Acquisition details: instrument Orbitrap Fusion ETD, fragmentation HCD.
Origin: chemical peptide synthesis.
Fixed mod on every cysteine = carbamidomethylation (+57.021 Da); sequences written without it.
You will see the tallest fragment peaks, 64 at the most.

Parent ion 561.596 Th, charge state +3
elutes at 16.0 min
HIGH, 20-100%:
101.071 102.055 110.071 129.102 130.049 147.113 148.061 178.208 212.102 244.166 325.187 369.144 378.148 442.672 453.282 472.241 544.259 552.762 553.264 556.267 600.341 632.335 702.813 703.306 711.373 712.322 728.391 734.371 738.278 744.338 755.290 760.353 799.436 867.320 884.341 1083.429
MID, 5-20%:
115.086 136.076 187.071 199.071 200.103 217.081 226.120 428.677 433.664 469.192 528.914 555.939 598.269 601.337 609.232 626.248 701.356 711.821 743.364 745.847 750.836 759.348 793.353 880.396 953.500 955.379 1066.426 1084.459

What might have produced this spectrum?
QEHSGSEEAQKPNLE (prob. 0.99)

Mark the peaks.
  148.061 y(1) +E
  472.241 y(4) +PNL
  600.341 y(5) +K
  728.391 y(6) +Q
  799.436 y(7) +A
  626.248 b(6)
  755.290 b(7) +E
  378.148 b(7)++
  884.341 b(8) +E
  442.672 b(8)++
  955.379 b(9) +A
  1083.429 b(10) +Q
  711.821 b(13)++ +KPN
  130.049 y(1)-H2O
  711.373 y(6)-NH3
  609.232 b(6)-NH3
  738.278 b(7)-NH3
  369.144 b(7)-H2O++
  867.320 b(8)-NH3
  433.664 b(8)-H2O++
  469.192 b(9)-H2O++
  1066.426 b(10)-NH3
  702.813 b(13)-H2O++
  703.306 b(13)-NH3++
  759.348 b(14)-H2O++
  101.071 a(1)
  199.071 int(SE-H2O)
  200.103 int(AQ)
  212.102 int(PN)
  217.081 int(SE)
  325.187 int(PNL)
  453.282 int(KPNL)
  102.055 imm(E)
  110.071 imm(H)
  601.337 y(5) iso1

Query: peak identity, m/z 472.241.
The peak at m/z 472.241 belongs to y(4), i.e. the last 4 residues (PNLE), charge 1+.